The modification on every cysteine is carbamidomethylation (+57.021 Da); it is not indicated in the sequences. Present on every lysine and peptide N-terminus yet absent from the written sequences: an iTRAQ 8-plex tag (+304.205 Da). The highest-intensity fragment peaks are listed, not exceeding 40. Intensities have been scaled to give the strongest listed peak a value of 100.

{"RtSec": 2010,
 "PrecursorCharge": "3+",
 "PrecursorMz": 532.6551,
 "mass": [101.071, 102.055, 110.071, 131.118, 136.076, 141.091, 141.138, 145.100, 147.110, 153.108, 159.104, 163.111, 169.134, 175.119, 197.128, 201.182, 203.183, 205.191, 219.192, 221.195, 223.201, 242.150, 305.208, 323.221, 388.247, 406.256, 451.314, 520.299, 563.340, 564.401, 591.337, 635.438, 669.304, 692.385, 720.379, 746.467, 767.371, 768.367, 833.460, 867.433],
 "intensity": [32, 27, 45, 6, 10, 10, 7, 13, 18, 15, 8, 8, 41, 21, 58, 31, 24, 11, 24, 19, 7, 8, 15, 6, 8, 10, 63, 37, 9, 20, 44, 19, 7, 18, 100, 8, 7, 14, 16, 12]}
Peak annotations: 101.071 (Q immonium) | 102.055 (E immonium) | 305.208 (whole tag) | 406.256 (b1) | 451.314 (y1) | 520.299 (b2) | 563.340 (a3) | 564.401 (y2) | 591.337 (b3) | 635.438 (y3) | 692.385 (a4) | 720.379 (b4) | 746.467 (y4-NH3) | 833.460 (b5)
Candidates, best first: {"TNAEIQAIK": "secure"}
Calculated mass: 1594.9504 Da
Precursor mass error: -4.3 ppm
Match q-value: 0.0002
Measured neutral mass: 1594.943 Da

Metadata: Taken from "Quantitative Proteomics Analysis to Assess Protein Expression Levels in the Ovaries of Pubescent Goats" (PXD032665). The origin of the sample is Capra hircus. Recorded for this sample: strain: Anhui white goat; material: ovary; itraq mix: prepubertal and pubertal ovaries. The protein sample was treated with trypsin for digestion. Spectrometer: Q Exactive HF.